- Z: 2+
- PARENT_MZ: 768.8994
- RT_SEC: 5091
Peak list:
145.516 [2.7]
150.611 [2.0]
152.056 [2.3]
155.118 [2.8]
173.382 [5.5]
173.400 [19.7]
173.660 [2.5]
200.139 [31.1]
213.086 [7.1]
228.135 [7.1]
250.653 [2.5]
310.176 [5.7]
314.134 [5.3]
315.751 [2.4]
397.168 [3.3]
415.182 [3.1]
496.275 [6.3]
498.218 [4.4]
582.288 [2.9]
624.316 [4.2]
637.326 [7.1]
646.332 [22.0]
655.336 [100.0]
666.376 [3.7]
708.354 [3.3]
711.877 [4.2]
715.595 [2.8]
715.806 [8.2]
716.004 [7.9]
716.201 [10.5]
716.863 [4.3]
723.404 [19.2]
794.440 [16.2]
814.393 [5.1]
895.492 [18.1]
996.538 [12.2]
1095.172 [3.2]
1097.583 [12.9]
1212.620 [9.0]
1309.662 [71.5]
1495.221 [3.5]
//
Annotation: none
Peptide candidates: unknown

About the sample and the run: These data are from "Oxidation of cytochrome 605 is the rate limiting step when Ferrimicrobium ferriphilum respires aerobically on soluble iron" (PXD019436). This sample is of Ferrimicrobium acidiphilum DSM 19497 origin. Recorded for this sample: run type: fraction series; strain: DSM 19497; material: cells; fraction: basic reverse phase fraction 07. Proteins were digested with trypsin. Acquisition: HCD on Orbitrap Fusion.